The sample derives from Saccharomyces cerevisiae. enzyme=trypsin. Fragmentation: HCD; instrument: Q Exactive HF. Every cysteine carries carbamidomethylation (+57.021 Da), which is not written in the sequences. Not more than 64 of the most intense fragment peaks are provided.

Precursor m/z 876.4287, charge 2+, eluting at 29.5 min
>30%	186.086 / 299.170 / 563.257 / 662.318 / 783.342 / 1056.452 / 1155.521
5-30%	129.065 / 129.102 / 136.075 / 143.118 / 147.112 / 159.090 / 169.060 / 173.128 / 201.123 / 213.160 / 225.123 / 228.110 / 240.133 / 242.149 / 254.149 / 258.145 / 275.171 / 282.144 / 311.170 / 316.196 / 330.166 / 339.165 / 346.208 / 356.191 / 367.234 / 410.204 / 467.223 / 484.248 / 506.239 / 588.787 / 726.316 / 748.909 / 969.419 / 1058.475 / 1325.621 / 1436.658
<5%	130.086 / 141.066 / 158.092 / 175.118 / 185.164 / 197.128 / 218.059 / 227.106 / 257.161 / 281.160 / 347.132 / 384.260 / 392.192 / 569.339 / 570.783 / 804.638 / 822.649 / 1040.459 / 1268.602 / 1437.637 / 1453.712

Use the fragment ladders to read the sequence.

From precursor m/z 876.4287 and charge 2+, the neutral mass comes to 1750.843 Da.

y-ion series, C-terminus onward, starting at 19.018 (water plus a proton):
y1 147.112: +128.094 = K
y2 275.171: +128.059 = Q
y3 346.208: +71.037 = A
y4 506.239: +160.031 = C(+57.02)
y5 563.257: +57.018 = G
y6 726.316: +163.059 = Y
y7 783.342: +57.026 = G
y8 969.419: +186.077 = W
y9 1056.452: +87.033 = S
y10 1155.521: +99.069 = V
y11 1268.602: +113.081 = L/I
y12 1325.621: +57.019 = G
Remaining mass between the last y ion and MH+: 426.23 = an unread stretch

b series, N-terminal residue first, counted from a proton (1.007):
b2 186.086: +185.079 = possibly A + N, or G + Q
b3 299.170: +113.084 = L/I
b5 484.248: +185.078 = possibly A + N, or G + Q

Given the precursor mass, the b ion at 299.170 and the y ion at 1325.621 break bonds that are 128.07 apart: Q

Putting the steps together: [gap 185.079]LQGLVSWGYGCAQK. This is not a full sequence. Read L as L or I.

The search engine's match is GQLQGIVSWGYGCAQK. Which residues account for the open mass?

The gap of 185.079 is GQ, calculated 185.080.
Whole peptide: calculated 1750.846 Da, measured 1750.843.

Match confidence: very strong
Ions assigned: 186.086 b2, 783.342 y7, 1056.452 y9, 299.170 b3, 1155.521 y10, 563.257 y5, 169.060 b2-17, 1325.621 y12, 969.419 y8, 242.149 int QL, 159.090 imm. W, 726.316 y6, 506.239 y4, 282.144 b3-17, 346.208 y3, 467.223 b5-17, 258.145 y2-17, 410.204 b4-17, 136.075 imm. Y, 275.171 y2, 147.112 y1, 1436.658 y13-17, 484.248 b5, 129.102 y1-18, 213.160 int IV, 257.161 y2-18, 158.092 a2, 1268.602 y11, 130.086 y1-17, 185.164 int IV-28, 281.160 b3-18, 218.059 int GC